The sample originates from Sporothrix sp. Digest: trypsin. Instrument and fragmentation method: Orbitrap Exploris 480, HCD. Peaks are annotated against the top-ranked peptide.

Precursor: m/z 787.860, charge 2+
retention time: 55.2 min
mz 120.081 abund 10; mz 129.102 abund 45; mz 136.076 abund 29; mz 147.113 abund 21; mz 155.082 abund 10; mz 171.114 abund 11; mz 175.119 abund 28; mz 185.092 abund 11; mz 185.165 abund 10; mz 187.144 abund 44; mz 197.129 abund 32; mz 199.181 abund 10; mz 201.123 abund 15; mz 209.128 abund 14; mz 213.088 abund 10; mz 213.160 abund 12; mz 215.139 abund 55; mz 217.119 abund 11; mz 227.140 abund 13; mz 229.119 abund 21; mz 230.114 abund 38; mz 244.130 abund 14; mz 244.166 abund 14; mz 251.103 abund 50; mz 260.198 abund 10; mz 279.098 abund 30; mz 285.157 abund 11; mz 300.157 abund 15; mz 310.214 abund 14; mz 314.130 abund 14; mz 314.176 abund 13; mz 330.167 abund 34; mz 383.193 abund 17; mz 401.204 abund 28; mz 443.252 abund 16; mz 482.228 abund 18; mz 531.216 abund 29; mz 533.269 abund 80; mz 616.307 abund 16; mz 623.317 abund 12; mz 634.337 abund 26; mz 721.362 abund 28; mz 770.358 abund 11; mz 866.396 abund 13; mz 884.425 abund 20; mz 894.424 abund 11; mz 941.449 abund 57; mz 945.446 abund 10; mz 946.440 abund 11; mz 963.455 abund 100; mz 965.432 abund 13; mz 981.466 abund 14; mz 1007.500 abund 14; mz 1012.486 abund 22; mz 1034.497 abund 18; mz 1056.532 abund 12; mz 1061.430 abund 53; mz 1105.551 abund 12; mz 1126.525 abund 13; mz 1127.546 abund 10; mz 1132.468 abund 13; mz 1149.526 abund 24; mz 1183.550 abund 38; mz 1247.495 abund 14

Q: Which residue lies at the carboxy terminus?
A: Arginine, symbol R.

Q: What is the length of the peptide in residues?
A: Residues: 15.

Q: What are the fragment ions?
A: 175.119 is y1 | 634.337 is y6 | 721.362 is y7 | 884.425 is y8 | 941.449 is y9 | 1012.486 is y10 | 1126.525 is y11 | 1183.550 is y12 | 279.098 is b2 | 251.103 is a2 | 285.157 is internal-LGN | 136.076 is imm(Y)

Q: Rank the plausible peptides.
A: DYLGNAGYSPAYGAR
Reliability: 90%
Next best: n/a

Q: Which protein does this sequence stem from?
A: Heat shock protein hsp98 (HSP98, A0ABP0CFX1, Sporothrix eucalyptigena), residues 837 to 851 (shared; other genes: 1).

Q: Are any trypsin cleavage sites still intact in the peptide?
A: No site was missed.

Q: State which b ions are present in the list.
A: b2.